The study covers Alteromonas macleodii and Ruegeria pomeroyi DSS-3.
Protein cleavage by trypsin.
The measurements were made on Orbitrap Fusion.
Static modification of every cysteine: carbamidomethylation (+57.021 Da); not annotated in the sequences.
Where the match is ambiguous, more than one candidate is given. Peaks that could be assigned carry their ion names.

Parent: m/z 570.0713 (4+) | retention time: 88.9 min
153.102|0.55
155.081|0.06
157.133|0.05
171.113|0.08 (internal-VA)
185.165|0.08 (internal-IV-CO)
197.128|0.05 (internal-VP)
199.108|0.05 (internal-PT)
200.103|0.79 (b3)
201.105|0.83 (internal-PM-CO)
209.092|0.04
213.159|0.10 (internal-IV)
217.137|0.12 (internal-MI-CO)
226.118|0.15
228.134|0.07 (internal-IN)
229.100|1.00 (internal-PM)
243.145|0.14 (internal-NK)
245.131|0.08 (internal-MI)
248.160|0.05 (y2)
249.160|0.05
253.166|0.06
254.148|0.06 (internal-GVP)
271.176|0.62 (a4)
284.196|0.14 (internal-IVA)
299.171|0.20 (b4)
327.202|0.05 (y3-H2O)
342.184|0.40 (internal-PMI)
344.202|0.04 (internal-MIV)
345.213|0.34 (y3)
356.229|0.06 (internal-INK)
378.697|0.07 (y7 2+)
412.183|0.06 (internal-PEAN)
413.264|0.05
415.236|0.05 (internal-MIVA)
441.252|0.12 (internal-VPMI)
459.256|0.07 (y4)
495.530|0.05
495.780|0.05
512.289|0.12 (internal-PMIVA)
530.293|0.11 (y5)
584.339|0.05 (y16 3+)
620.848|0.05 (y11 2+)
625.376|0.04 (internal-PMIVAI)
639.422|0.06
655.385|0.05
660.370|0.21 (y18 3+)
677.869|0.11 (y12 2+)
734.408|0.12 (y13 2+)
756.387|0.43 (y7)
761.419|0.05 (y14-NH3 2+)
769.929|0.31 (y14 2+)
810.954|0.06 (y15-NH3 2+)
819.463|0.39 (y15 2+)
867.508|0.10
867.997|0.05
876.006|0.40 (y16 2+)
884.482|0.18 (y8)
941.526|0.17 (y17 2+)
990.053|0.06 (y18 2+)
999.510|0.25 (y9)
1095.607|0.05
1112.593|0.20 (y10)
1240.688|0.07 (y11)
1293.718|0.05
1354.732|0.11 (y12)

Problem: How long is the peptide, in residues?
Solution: The peptide has 22 residues.

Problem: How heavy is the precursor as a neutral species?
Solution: In daltons, 2276.256, from (m/z − 1.00728) × 4.

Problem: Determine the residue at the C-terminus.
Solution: Lysine, written K.

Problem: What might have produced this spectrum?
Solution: AAGVPMIVAINKIDKPEANPTK
Confidence: secure, 99%

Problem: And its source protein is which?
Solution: Translation initiation factor IF-2 (infB, Q5LWL4, Ruegeria pomeroyi), residues 432 to 453.

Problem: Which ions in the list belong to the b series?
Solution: b3 and b4.

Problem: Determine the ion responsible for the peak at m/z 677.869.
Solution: mz=677.869; ion=y12 2+; description=the last 12 residues (NKIDKPEANPTK), charge 2+